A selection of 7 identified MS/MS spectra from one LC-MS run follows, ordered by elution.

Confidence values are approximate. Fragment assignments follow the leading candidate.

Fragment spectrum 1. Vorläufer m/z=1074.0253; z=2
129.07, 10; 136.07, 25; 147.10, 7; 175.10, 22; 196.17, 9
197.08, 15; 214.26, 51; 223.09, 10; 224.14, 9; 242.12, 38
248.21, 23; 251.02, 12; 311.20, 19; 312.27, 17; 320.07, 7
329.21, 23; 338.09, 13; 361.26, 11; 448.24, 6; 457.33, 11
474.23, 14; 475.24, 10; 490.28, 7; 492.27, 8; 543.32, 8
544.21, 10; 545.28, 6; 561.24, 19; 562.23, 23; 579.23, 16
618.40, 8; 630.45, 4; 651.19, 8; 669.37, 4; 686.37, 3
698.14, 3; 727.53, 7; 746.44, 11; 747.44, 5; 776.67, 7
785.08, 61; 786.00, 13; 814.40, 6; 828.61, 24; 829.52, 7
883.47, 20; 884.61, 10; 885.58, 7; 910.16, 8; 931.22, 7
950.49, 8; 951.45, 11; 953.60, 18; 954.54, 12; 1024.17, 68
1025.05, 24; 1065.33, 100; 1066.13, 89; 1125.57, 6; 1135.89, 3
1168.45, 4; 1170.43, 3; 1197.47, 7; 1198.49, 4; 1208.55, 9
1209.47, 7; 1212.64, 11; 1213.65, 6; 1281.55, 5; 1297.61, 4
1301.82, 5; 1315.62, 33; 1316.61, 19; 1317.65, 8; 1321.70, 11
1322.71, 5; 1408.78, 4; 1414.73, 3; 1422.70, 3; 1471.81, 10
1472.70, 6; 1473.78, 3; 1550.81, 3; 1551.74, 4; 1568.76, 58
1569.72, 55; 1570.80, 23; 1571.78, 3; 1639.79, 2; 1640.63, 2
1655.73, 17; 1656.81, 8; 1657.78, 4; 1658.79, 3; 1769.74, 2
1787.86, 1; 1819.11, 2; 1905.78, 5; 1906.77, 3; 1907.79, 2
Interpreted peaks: {"147.10": "y1 +K", "248.21": "y2 +T", "361.26": "y3 +I", "490.28": "y4 +E", "618.40": "y5 +Q", "746.44": "y6 +Q", "883.47": "y7 +H", "1125.57": "y9 +IE", "1212.64": "y10 +S", "1315.62": "y11 +C", "1414.73": "y12 +V", "1471.81": "y13 +G", "1568.76": "y14 +P", "785.08": "y14++", "1655.73": "y15 +S", "828.61": "y15++", "910.16": "y16++ +Y", "1905.78": "y17 +S", "953.60": "y17++", "242.12": "b2 +QI", "329.21": "b3 +S", "492.27": "b4 +Y", "579.23": "b5 +S", "1657.78": "b15", "950.49": "b17++ +EI", "129.07": "y1-H2O", "1297.61": "y11-H2O", "1550.81": "y14-H2O", "1551.74": "y14-NH3", "311.20": "b3-H2O", "474.23": "b4-H2O", "561.24": "b5-H2O", "562.23": "b5-NH3", "814.40": "b8-H2O", "1639.79": "b15-H2O", "1769.74": "b16-NH3", "214.26": "a2", "1065.33": "precursor-H2O++", "136.07": "imm Y", "747.44": "y6 iso1", "884.61": "y7 iso1", "1213.65": "y10 iso1", "1316.61": "y11 iso1", "1472.70": "y13 iso1", "1569.72": "y14 iso1", "1656.81": "y15 iso1", "1658.79": "b15 iso1", "1906.77": "y17 iso1"}
Peptide: QISYSPGVCSIEHQQEITK
Certainty: high
Could also be: none in contention
Precursor neutral mass: 2146.036 Da

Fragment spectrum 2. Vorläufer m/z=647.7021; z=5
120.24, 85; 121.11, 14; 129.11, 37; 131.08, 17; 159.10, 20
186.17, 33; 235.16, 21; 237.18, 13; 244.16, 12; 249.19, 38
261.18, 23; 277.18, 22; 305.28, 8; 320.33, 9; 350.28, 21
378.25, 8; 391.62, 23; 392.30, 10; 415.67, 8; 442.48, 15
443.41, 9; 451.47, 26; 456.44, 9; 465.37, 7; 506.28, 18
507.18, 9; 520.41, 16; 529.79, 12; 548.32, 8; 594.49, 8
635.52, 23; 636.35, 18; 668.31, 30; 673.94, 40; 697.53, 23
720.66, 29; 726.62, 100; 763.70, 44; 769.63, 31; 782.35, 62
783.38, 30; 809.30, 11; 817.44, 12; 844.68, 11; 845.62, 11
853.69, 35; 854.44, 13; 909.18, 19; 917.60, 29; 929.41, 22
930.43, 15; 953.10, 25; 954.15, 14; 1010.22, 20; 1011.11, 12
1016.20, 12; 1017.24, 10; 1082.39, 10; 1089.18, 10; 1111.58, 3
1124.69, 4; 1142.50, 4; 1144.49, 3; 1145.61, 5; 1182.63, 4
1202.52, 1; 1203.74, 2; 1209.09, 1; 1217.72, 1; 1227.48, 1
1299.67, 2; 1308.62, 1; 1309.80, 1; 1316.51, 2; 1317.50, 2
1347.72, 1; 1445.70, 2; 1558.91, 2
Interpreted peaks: {"1317.50": "y11", "853.69": "y23+++", "235.16": "b2 +SF", "1202.52": "b11", "1089.18": "b20-H2O++", "809.30": "y15++ or b14++", "120.24": "imm F", "159.10": "imm W"}
Peptide: SFESPEEVVVVWDNGTAANYRCSGAYDLR
Certainty: high
Could also be: none in contention
Precursor neutral mass: 3233.474 Da

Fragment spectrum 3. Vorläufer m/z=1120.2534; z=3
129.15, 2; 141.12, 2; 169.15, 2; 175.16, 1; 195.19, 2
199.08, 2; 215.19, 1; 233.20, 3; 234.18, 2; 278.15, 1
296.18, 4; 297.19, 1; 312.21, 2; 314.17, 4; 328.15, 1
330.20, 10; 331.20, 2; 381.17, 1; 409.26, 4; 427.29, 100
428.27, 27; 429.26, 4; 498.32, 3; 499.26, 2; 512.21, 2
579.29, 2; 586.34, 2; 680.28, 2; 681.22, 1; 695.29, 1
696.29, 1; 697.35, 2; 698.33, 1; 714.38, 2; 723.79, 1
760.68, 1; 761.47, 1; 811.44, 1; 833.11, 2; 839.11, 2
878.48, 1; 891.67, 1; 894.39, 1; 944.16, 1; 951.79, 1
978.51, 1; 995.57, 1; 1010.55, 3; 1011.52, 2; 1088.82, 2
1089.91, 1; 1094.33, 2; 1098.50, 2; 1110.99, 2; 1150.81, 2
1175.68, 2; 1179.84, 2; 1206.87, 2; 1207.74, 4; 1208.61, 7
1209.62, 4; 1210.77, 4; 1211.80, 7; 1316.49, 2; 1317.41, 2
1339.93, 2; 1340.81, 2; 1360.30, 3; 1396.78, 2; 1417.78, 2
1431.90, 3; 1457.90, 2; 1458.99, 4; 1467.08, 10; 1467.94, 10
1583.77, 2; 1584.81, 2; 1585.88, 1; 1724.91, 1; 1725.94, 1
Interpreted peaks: {"233.20": "y2 +TL", "330.20": "y3 +P", "427.29": "y4 +P", "498.32": "y5 +A", "512.21": "b5", "1010.55": "b10", "1208.61": "b12 +PT", "1150.81": "b24++", "1467.08": "b30++", "409.26": "y4-H2O", "428.27": "y4 iso1", "1011.52": "b10 iso1", "1209.62": "b12 iso1"}
Peptide: VDSPLPSDKAPTPPGKGAAPESSLITFEAAPPTL
Certainty: high
Could also be: none in contention
Monoisotopic mass: 3357.7344 Da | Intensity explained: 56% | Precursor neutral mass: 3357.738 Da

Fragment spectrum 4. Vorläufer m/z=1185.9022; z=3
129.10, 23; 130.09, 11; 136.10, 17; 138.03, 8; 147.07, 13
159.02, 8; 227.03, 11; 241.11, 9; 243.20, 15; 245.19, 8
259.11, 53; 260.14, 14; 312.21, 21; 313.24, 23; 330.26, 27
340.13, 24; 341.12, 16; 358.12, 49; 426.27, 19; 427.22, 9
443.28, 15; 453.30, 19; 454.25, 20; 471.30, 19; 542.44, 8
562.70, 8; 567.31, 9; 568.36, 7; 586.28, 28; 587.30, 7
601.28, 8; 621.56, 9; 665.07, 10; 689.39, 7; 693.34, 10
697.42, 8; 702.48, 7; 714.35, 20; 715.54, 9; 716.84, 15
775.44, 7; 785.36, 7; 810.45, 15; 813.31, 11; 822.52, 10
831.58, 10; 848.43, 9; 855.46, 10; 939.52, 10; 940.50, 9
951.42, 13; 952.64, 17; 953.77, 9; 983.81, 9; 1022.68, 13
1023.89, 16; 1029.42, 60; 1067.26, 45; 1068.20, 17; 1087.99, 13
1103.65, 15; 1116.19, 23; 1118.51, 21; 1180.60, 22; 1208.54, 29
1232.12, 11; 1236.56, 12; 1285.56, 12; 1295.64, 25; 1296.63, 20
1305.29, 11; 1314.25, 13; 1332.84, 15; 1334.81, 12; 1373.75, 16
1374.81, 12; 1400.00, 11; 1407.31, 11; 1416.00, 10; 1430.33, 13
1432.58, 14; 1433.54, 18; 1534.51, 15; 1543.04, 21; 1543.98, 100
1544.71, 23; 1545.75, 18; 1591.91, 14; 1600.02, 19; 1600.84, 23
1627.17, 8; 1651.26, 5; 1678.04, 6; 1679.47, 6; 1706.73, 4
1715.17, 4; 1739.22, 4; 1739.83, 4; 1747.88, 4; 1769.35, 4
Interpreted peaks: {"147.07": "y1 +K", "693.34": "y6", "822.52": "y7 +E", "951.42": "y8 +E", "1208.54": "y10 +WA", "1295.64": "y11 +S", "1432.58": "y12 +H", "716.84": "y12++", "1545.75": "y13 +L", "1087.99": "y19++", "1116.19": "y20++ +G", "1236.56": "y22++ +CH", "1373.75": "y24++ +FQ", "1430.33": "y25++ +L", "1029.42": "y27+++ +PE", "1600.02": "y28++ +L", "1067.26": "y28+++", "1678.04": "y30++ +GV", "259.11": "b3 +SNG", "358.12": "b4 +V", "471.30": "b5 +L", "568.36": "b6 +P", "697.42": "b7 +E", "810.45": "b8 +L", "129.10": "y1-H2O", "243.20": "y2-NH3", "1739.83": "y15-H2O", "241.11": "b3-H2O", "340.13": "b4-H2O", "453.30": "b5-H2O", "454.25": "b5-NH3", "939.52": "b9-H2O", "443.28": "a5", "159.02": "imm W", "1296.63": "y11 iso1"}
Peptide: SNGVLPELFQCHGTADELVLHSWAEETNSMLK
Certainty: high
Could also be: none in contention
Precursor neutral mass: 3554.685 Da

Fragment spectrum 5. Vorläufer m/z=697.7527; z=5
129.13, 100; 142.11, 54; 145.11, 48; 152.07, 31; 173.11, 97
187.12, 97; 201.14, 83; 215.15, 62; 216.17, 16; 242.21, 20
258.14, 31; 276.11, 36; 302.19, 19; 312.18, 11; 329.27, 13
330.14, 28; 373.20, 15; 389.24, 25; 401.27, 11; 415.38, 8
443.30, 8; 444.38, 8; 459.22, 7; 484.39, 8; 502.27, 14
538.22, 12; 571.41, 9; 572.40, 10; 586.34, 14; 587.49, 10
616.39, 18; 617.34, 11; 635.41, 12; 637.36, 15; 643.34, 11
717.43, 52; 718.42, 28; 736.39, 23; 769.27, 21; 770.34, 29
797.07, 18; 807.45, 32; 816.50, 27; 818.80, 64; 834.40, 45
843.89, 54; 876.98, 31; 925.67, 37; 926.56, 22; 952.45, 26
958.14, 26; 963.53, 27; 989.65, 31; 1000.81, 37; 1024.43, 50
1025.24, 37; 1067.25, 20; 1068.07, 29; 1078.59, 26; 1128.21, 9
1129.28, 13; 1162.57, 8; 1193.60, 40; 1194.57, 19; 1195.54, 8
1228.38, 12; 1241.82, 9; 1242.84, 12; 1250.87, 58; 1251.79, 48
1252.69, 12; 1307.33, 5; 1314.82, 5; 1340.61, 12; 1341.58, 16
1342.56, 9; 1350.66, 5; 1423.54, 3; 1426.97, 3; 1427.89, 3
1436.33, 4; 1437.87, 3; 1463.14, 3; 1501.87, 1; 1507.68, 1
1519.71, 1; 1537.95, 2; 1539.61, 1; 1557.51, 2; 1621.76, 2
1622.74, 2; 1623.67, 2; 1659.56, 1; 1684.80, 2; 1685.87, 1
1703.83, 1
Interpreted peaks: {"276.11": "y2 +EK", "389.24": "y3 +I", "502.27": "y4 +L", "616.39": "y5 +N", "717.43": "y6 +T", "816.50": "y7 +V", "963.53": "y8 +F", "1078.59": "y9 +D", "1193.60": "y10 +D", "1340.61": "y11 +F", "1621.76": "y14 +GSH", "925.67": "y16++ +EV", "989.65": "y17++ +K", "1250.87": "y21++", "834.40": "y21+++", "1314.82": "y22++ +K", "876.98": "y22+++", "1000.81": "y25+++ +EEL", "1024.43": "y26+++ +A", "1067.25": "y27+++ +E", "215.15": "b2 +LT", "415.38": "b4 +AE", "1507.68": "b13", "818.80": "b14++ +K", "129.13": "y1-H2O", "484.39": "y4-H2O", "1241.82": "y21-H2O++", "187.12": "a2", "258.14": "a3", "718.42": "y6 iso1", "1194.57": "y10 iso1", "1622.74": "y14 iso1"}
Peptide: LTAEAEELKPFFMKEVGSHFDDFVTNLIEK
Certainty: very high
Could also be: none in contention
Monoisotopic mass: 3483.7272 Da | Intensity explained: 49% | Precursor neutral mass: 3483.727 Da

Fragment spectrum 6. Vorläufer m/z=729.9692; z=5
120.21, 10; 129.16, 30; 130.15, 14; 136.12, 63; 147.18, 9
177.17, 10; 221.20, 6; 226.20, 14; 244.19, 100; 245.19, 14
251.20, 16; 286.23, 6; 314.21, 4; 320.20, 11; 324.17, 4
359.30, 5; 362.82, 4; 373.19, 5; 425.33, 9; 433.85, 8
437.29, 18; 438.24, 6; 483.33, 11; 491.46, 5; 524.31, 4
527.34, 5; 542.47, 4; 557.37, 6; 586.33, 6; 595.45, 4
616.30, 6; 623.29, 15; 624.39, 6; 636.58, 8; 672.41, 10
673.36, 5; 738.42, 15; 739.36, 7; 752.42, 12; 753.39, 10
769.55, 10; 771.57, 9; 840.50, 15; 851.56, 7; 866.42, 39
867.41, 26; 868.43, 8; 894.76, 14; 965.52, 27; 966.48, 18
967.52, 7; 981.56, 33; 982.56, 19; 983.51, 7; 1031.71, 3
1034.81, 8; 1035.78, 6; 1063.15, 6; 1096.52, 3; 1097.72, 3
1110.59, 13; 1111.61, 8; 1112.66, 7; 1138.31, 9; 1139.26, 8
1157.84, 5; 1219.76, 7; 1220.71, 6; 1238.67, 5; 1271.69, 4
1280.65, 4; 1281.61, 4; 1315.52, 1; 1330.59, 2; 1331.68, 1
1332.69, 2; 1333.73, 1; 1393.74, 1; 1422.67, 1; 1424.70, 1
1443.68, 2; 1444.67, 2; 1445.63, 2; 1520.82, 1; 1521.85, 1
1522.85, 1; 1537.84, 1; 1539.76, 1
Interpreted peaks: {"147.18": "y1 +K", "244.19": "y2 +P", "359.30": "y3 +D", "557.37": "y5 +VV", "672.41": "y6 +D", "771.57": "y7 +V", "981.56": "y9 +PL", "491.46": "y9++", "1110.59": "y10 +E", "1238.67": "y11 +K", "1034.81": "y19++", "1157.84": "y21++ +DM", "894.76": "y24+++ +YGF", "251.20": "b2 +IH", "437.29": "b3 +W", "623.29": "b4 +W", "752.42": "b5 +E", "866.42": "b6 +N", "433.85": "b6++", "965.52": "b7 +V", "483.33": "b7++", "1332.69": "b10 +YGF", "1063.15": "b17++", "129.16": "y1-H2O", "226.20": "y2-H2O", "120.21": "imm F", "136.12": "imm Y", "438.24": "b3 iso1", "624.39": "b4 iso1", "673.36": "y6 iso1", "867.41": "b6 iso1", "966.48": "b7 iso1", "982.56": "y9 iso1", "1333.73": "b10 iso1"}
Peptide: IHWWENVYGFDMSCIKDVAIKEPLVDVVDPK
Certainty: high
Could also be: none in contention
Precursor neutral mass: 3644.810 Da

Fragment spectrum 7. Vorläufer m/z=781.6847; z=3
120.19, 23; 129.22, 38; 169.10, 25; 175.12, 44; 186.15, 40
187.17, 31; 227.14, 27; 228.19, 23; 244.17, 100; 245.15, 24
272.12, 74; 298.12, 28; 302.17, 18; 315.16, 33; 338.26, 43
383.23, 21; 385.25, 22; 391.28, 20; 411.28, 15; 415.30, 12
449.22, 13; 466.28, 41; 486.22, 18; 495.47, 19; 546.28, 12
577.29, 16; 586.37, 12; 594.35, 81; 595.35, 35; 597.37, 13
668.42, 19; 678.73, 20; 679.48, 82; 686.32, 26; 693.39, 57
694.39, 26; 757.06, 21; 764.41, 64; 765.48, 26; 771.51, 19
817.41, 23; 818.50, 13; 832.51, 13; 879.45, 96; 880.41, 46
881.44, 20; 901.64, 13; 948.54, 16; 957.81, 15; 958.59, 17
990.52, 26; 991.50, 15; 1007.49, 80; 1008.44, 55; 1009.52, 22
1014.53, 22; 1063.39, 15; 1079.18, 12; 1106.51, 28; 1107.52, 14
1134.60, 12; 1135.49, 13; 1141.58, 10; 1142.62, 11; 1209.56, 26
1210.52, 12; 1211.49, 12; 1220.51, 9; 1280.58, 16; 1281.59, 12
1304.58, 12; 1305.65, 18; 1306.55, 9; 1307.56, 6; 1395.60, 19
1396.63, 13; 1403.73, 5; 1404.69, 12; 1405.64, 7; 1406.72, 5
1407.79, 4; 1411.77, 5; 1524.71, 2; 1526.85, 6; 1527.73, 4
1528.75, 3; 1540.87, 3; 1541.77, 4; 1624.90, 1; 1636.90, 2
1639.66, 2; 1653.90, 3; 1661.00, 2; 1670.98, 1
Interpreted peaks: {"175.12": "y1 +R", "338.26": "y2 +Y", "466.28": "y3 +Q", "594.35": "y4 +Q", "693.39": "y5 +V", "764.41": "y6 +A", "879.45": "y7 +D", "1007.49": "y8 +Q", "1106.51": "y9 +V", "1209.56": "y10 +C", "1280.58": "y11 +A", "1395.60": "y12 +D", "1526.85": "y13 +M", "272.12": "b3 +DGV", "385.25": "b4 +L", "486.22": "b5 +T", "686.32": "b7 +EA", "817.41": "b8 +M", "948.54": "b9 +M", "1063.39": "b10 +D", "1134.60": "b11 +A", "449.22": "y3-NH3", "577.29": "y4-NH3", "990.52": "y8-NH3", "244.17": "a3", "595.35": "y4 iso1", "694.39": "y5 iso1", "765.48": "y6 iso1", "818.50": "b8 iso1", "880.41": "y7 iso1", "991.50": "y8-NH3 iso1", "1008.44": "y8 iso1", "1107.52": "y9 iso1", "1210.52": "y10 iso1", "1281.59": "y11 iso1", "1396.63": "y12 iso1", "1527.73": "y13 iso1"}
Peptide: DGVLTEAMMDACVQDAVQQYR
Certainty: high
Could also be: none in contention
Precursor neutral mass: 2342.032 Da

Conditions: The biological material was derived from Homo sapiens. The study asks whether the two splice isoforms of CDC42, the ubiquitous (CDC42u) and the brain isoform (CDC42b), bind different partners. GFP-tagged constitutively active forms of each isoform, and a GFP-only control, were expressed in HEK cells and pulled down with GFP-Trap beads. Co-precipitated proteins were identified by LC-MS/MS with 4 replicates per condition. Conditions of this sample: strain: HEK; material: cell lysate; extract: GFP-Trap immunoprecipitation, on-bead trypsin/LysC digest; time: 2 days after transfection. The protease here was trypsin. Instrument: Orbitrap Fusion (fragmentation by HCD). Fragment tolerance: 0.5 m/z.